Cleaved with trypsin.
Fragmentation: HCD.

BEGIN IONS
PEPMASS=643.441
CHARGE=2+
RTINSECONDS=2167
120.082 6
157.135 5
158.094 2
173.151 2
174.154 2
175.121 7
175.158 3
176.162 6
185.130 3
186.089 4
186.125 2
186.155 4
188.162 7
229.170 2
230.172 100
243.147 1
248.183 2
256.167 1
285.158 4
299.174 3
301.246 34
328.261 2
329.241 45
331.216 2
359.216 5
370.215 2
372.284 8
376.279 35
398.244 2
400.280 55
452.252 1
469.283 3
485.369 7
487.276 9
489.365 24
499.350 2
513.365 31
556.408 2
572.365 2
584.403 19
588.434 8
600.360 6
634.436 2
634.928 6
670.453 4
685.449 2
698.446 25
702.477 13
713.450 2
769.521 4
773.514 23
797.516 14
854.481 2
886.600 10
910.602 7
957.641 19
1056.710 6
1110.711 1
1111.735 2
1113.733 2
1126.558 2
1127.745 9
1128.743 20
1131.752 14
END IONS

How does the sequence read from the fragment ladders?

The precursor at m/z 643.441, charge 2+, has a neutral mass of 1284.867 Da.

Take water plus a proton (19.018) as the start and read the y series from the C-terminus:
y1 376.279: +357.261 = K(+229.16)
y2 489.365: +113.086 = L/I
y3 588.434: +99.069 = V
y4 702.477: +114.043 = N
y5 773.514: +71.037 = A
y6 886.600: +113.086 = L/I
y7 957.641: +71.041 = A
Taking the last y ion from MH+ leaves 328.23 = V with the terminal +229.16

Stepping through the b ions from the N-terminus, beginning from a proton (1.007):
b1 329.241: +328.234 = V with the terminal +229.16
b2 400.280: +71.039 = A
b3 513.365: +113.085 = L/I
b4 584.403: +71.038 = A
b5 698.446: +114.043 = N
b6 797.516: +99.070 = V
b7 910.602: +113.086 = L/I
From the last b ion to the whole peptide (MH+ - H2O): 357.26 = K(+229.16)

Peptide: (+229.16)-VAIANVLK(+229.16) | calculated mass: 1284.854 Da. Telling L from I takes more than these masses.

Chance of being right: 99%
Annotated peaks: 157.14 = int. AI-CO | 158.09 = int. AN-CO | 185.13 = int. AI | 186.09 = int. AN | 230.17 = whole tag | 256.17 = int. AIA | 285.16 = int. ANV | 299.17 = int. IAN | 301.25 = a1 | 329.24 = b1 | 370.22 = int. AIAN | 372.28 = a2 | 376.28 = y1 | 398.24 = int. IANV | 400.28 = b2 | 485.37 = a3 | 489.37 = y2 | 513.37 = b3 | 556.41 = a4 | 584.40 = b4 | 588.43 = y3 | 634.44 = parent-H2O++ | 634.93 = parent-NH3++ | 670.45 = a5 | 685.45 = y4-NH3 | 698.45 = b5 | 702.48 = y4 | 769.52 = a6 | 773.51 = y5 | 797.52 = b6 | 886.60 = y6 | 910.60 = b7 | 957.64 = y7